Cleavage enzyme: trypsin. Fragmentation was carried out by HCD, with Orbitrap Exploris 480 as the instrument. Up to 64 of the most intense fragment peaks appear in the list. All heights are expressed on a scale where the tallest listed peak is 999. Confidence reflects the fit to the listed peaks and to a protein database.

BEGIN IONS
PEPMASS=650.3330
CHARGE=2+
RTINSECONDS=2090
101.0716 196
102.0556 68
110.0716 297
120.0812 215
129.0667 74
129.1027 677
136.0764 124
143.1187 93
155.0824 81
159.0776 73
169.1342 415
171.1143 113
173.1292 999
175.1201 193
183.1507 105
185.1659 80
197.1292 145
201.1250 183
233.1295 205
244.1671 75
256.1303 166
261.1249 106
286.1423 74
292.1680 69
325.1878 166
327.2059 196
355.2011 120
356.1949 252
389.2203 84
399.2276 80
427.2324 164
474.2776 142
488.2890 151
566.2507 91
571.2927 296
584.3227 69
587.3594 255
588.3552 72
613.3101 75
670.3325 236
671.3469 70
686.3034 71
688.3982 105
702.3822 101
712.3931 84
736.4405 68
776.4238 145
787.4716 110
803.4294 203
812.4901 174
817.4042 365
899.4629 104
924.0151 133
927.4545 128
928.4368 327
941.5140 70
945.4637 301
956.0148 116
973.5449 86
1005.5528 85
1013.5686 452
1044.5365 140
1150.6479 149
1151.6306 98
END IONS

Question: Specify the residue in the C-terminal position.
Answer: That is leucine or isoleucine (L/I).

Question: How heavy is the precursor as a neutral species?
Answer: With 1.00728 as the proton mass, (m/z − 1.00728) × 2 = 1298.651 Da.

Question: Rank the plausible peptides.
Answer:
1. TGPVQFGWAHSL (high, 99%)

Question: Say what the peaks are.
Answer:
| m/z | ion |
|---|---|
| 356.1949 | y3+ +HSL |
| 427.2324 | y4+ +A |
| 613.3101 | y5+ +W |
| 670.3325 | y6+ +G |
| 817.4042 | y7+ +F |
| 945.4637 | y8+ +Q |
| 1044.5365 | y9+ +V |
| 571.2927 | y10++ +P |
| 159.0776 | b2+ +TG |
| 256.1303 | b3+ +P |
| 355.2011 | b4+ +V |
| 201.1250 | y2-H2O+ |
| 928.4368 | y8-NH3+ |
| 327.2059 | a4+ |
| 325.1878 | int(PVQ) |
| 101.0716 | Imm-Q |
| 110.0716 | Imm-H |
| 120.0812 | Imm-F |

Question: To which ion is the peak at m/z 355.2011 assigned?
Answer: The m/z 355.2011 peak is b4+, meaning the first 4 residues (TGPV), charge 1+.